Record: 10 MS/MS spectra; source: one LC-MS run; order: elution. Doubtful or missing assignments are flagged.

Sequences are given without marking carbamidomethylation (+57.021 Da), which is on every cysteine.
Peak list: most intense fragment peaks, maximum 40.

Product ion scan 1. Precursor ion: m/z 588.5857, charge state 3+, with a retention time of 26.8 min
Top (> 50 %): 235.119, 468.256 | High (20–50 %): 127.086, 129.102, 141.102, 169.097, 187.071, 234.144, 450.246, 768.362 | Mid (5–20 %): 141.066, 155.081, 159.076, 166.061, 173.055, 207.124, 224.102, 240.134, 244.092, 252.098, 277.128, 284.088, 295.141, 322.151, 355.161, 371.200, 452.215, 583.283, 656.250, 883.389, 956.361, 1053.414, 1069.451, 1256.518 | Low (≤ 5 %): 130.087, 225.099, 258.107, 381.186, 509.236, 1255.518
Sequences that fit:
1) ADGPPAADGEDGQDPHSK [confident]
Mass error: -2.4 ppm
Matched intensity: 82%
Neutral mass: 1762.735 Da
Fragment annotation: 468.26 y4, 235.12 internal PH, 129.10 y1-H2O, 127.09 internal GP-CO, 169.10 internal PA, 768.36 y7, 187.07 b2, 234.14 y2, 141.10 internal PA-CO, 450.25 y4-H2O, 155.08 internal GP, 355.16 internal PAAD, 371.20 y3, 159.08 a2, 883.39 y8, 1069.45 y10, 583.28 y5, 240.13 internal PAA, 207.12 internal PH-CO, 244.09 b3, 452.22 internal PPAAD, 322.15 internal PHS, 173.06 internal DG, 1053.41 b12, 1256.52 y12 isotope, 1255.52 y12, 130.09 y1-NH3, 509.24 b6, 225.10 internal HS, 258.11 internal AAD

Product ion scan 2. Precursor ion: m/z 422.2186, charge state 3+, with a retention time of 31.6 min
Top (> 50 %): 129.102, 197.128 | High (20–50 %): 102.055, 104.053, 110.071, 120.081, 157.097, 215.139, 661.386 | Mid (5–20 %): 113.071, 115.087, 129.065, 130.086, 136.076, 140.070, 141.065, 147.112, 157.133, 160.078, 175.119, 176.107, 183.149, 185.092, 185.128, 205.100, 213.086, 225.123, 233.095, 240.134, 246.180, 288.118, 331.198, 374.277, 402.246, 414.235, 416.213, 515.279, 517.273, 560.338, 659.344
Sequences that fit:
1) ELETMTGEKVK [confident]
Mass error: -3.2 ppm
Matched intensity: 49%
Neutral mass: 1263.634 Da
Fragment annotation: 129.10 y1-H2O, 104.05 immonium M, 102.06 a1, 661.39 y6, 215.14 a2, 560.34 y5, 147.11 y1, 130.09 y1-NH3, 414.24 internal GEKV, 225.12 b2-H2O, 246.18 y2, 374.28 y3, 416.21 parent-H2O+++, 288.12 internal TGE, 331.20 y6++

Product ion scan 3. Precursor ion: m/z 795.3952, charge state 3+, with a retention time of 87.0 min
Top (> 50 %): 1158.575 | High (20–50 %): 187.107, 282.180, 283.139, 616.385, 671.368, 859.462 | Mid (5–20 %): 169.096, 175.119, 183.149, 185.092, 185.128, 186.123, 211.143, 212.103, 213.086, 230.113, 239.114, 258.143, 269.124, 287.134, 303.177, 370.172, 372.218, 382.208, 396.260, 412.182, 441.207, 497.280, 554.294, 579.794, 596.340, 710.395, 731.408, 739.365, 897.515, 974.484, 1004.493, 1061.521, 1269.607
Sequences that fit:
1) SVAPAN[+0.9840]SALGQTQPSDQDTLVQR [tentative]
2) SVAPANSALGQ[+0.9840]TQPSDQDTLVQR [doubtful]
3) SVAPANSALGQTQ[+0.9840]PSDQDTLVQR [doubtful]
4) SVAPANSALGQTQPSDQDTLVQR picked at isotope +1 [doubtful]
Neutral mass: 2383.164 Da
Fragment annotation under the best match: 1158.58 y10, 859.46 y7, 187.11 b2, 616.39 y5, 175.12 y1, 1061.52 y9, 269.12 internal GQT-H2O, 974.48 y8, 303.18 y2, 731.41 y6, 230.11 internal QT, 212.10 internal QT-H2O, 169.10 b2-H2O, 1269.61 y11-NH3, 185.09 internal PS, 579.79 y10++, 258.14 b3, 185.13 internal AL, 287.13 internal GQT

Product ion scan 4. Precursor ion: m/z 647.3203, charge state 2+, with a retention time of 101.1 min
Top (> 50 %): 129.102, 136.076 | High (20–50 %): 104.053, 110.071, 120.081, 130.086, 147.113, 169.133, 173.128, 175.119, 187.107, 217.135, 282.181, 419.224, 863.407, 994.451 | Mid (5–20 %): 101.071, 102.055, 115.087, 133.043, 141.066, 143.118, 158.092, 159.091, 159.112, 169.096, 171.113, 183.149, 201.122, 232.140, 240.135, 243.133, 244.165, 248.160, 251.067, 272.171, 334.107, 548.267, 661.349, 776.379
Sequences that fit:
1) VSLMSDLEGNTK [confident]
Mass error: -1.7 ppm
Matched intensity: 49%
Neutral mass: 1292.626 Da
Fragment annotation: 129.10 y1-H2O, 863.41 y8, 282.18 b3-H2O, 419.22 y4, 994.45 y9, 104.05 immonium M, 147.11 y1, 130.09 y1-NH3, 187.11 b2, 548.27 y5, 159.11 a2, 661.35 y6, 776.38 y7, 102.06 immonium E, 169.10 b2-H2O, 248.16 y2, 334.11 internal MSD

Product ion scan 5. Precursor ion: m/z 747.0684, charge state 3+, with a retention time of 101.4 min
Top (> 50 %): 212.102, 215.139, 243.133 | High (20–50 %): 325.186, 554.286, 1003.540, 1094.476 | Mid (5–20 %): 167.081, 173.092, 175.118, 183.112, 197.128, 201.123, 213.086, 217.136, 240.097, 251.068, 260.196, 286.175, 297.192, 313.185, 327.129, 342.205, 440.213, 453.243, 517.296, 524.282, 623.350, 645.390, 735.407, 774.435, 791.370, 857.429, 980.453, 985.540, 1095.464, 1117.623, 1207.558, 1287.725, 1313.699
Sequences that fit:
1) LEVDPNIQAVRTQ[+0.9840]EKEQIK [doubtful]
2) LEVDPN[+0.9840]IQAVRTQEKEQIK [doubtful]
3) LEVDPNIQ[+0.9840]AVRTQEKEQIK [doubtful]
Neutral mass: 2238.183 Da
Fragment annotation under the best match: 215.14 a2, 243.13 b2, 325.19 internal PNI, 554.29 b5, 327.13 internal DPN, 453.24 internal PNIQ, 524.28 internal PNIQA, 645.39 y5, 774.44 y6, 623.35 internal PNIQAV, 440.21 internal DPNI, 342.21 b3, 517.30 y4, 260.20 y2, 313.19 internal IQA, 1313.70 y11-NH3

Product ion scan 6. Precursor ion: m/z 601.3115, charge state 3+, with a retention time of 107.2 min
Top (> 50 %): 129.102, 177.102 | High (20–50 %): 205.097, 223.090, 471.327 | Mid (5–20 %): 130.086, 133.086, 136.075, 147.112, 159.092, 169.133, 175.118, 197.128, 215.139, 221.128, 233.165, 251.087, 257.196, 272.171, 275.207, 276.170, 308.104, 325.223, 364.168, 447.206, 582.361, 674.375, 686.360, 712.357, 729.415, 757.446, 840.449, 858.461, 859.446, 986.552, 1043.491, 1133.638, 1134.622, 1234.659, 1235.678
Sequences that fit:
1) FCFITFKEEEPVKK [confident]
Mass error: +0.3 ppm
Matched intensity: 47%
Neutral mass: 1800.913 Da
Fragment annotation: 129.10 y1-H2O, 471.33 y4, 275.21 y2, 147.11 y1, 858.46 y7, 986.55 y8, 130.09 y1-NH3, 308.10 b2, 1234.66 y10, 325.22 internal PVK, 1133.64 y9, 729.42 y6, 582.36 y5-H2O, 840.45 y7-H2O, 257.20 y2-H2O, 674.38 y11++

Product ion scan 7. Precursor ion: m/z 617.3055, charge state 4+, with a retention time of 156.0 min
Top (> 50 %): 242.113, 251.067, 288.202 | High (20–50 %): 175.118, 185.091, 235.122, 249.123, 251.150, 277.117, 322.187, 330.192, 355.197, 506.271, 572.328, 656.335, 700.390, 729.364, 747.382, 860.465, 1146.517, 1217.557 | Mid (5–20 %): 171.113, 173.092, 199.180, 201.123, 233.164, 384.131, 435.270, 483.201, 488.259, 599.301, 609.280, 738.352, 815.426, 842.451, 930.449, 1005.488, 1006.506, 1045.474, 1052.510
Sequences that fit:
1) HPLSAPGSLIFEATDDDQHLFR [confident]
Mass error: -1.9 ppm
Matched intensity: 62%
Neutral mass: 2465.193 Da
Fragment annotation: 242.11 internal PGS, 175.12 y1, 860.47 b9, 700.39 y5, 277.12 internal FE, 322.19 y2, 249.12 internal FE-CO, 572.33 y4, 729.36 b8-H2O, 747.38 b8, 1146.52 y9, 1217.56 y10, 235.12 b2, 251.15 internal HL, 330.19 b3-H2O, 355.20 internal PGSL, 506.27 b5, 435.27 y3, 842.45 b9-H2O, 1045.47 y8, 930.45 y7, 815.43 y6, 488.26 b5-H2O, 609.28 y10++, 201.12 internal LS, 173.09 internal AT

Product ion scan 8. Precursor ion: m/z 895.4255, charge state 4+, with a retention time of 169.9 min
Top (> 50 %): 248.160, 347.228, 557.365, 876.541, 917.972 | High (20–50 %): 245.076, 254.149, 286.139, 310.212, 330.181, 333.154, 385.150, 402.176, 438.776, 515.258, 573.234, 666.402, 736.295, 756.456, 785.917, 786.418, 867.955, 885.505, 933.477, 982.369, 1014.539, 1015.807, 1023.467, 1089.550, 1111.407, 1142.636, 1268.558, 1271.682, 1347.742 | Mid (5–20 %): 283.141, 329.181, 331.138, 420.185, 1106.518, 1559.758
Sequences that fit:
1) NFSLPEKCDYM[+15.9949]DEVTYGELEKEEAQPIVTK [fairly confident]
Mass error: +6.9 ppm
Matched intensity: 43%
Neutral mass: 3577.673 Da
Fragment annotation: 557.37 y5, 248.16 y2, 347.23 y3, 917.97 y16++, 786.42 y14++ isotope, 785.92 y14++, 1014.54 y9, 1142.64 y10, 1089.55 y19++, 885.51 y8, 756.46 y7, 310.21 internal PIV, 1271.68 y11, 1106.52 y28+++, 331.14 b3-H2O

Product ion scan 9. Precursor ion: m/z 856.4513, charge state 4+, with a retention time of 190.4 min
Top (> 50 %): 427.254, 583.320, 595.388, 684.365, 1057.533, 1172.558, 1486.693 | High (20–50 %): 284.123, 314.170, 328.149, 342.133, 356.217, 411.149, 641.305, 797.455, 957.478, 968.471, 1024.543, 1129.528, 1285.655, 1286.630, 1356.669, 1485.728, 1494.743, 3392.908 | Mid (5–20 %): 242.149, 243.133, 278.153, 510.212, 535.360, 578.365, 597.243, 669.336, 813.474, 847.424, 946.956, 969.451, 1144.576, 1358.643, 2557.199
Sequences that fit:
1) [+43.0058]-MAHDFTKFHSLKPKLLEALDEMLTHDIAK [fairly confident]
Mass error: +6.8 ppm
Matched intensity: 46%
Neutral mass: 3421.776 Da
Fragment annotation: 1172.56 y10, 427.25 internal LLEA, 684.37 y6, 1057.53 y9, 583.32 y5, 1485.73 y13, 1356.67 y12, 1285.66 y11, 314.17 internal LEA, 1024.54 y18-NH3++, 356.22 internal LLE, 797.46 y7, 847.42 b14-H2O++, 1358.64 b11

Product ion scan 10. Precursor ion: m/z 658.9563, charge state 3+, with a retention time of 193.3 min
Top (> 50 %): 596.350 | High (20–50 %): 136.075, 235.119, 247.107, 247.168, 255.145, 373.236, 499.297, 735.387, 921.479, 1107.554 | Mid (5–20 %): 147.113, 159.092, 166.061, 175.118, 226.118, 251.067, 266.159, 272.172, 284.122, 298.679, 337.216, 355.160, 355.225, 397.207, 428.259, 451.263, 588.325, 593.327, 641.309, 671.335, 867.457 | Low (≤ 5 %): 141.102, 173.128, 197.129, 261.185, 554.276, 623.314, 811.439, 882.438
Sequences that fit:
1) [-17.0265]-QYEDDPHWWFHYLR [confident]
Mass error: -0.7 ppm
Matched intensity: 36%
Neutral mass: 1973.847 Da
Fragment annotation: 136.08 immonium Y, 247.11 a2, 1107.55 y7, 921.48 y6, 735.39 y5, 175.12 y1, 451.26 y3, 588.33 y4, 159.09 immonium W, 671.34 y9++, 554.28 y7++

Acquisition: Organism: Homo sapiens. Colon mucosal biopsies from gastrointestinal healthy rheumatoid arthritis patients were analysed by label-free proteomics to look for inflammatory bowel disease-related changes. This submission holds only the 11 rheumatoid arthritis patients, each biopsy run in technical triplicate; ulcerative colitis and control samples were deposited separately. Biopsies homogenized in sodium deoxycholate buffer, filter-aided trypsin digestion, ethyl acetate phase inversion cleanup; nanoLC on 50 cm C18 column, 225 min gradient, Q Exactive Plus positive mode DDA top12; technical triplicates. Recorded for this sample: material: colon mucosa biopsy; clinical group: rheumatoid arthritis, gastrointestinal healthy; method: label-free LC-MS/MS, Q Exactive Plus, positive DDA. The peptide ions were fragmented by HCD.